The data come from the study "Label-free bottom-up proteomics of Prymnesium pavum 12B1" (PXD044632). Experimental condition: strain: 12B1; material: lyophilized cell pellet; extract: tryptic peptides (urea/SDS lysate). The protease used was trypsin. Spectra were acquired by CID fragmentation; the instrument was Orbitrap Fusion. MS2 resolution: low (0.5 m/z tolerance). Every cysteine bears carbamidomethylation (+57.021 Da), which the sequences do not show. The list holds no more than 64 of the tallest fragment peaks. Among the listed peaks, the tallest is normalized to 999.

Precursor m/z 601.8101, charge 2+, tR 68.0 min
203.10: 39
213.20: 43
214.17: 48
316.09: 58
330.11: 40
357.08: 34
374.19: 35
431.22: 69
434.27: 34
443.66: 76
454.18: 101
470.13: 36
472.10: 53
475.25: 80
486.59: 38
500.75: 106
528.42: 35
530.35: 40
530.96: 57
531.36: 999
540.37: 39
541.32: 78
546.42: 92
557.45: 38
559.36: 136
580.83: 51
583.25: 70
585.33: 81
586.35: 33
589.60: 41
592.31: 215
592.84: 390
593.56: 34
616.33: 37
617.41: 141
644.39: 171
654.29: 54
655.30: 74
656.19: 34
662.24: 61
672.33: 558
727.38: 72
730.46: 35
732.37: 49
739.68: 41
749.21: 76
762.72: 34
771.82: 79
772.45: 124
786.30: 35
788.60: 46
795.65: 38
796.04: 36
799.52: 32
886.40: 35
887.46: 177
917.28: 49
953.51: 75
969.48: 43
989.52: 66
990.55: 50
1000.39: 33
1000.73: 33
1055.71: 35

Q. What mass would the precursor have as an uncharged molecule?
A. Subtract 1.00728 from the m/z and multiply the result by 2: 1201.606 Da.

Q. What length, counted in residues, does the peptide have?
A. Peptide length = 11 residues.

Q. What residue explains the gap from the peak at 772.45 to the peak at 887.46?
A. The two peaks differ by 115.01; this matches aspartate (D), residue mass 115.03.

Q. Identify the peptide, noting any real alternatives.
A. MALDQIPTTGR (secure, 99%)

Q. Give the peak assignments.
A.
* 203.10 = b2
* 214.17 = y2-H2O
* 431.22 = b4
* 434.27 = y4
* 500.75 = y9^2
* 531.36 = y5
* 541.32 = b5-H2O
* 559.36 = b5
* 592.84 = precursor-H2O^2
* 644.39 = y6
* 654.29 = b6-H2O
* 655.30 = b6-NH3
* 656.19 = b6-NH3 13C
* 672.33 = b6
* 772.45 = y7
* 887.46 = y8
* 953.51 = b9-H2O

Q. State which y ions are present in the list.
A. y4, y5, y6, y7, y8 and y9.

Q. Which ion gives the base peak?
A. Ion: y5. m/z: 531.36. Corresponds to the last 5 residues (PTTGR), charge 1+.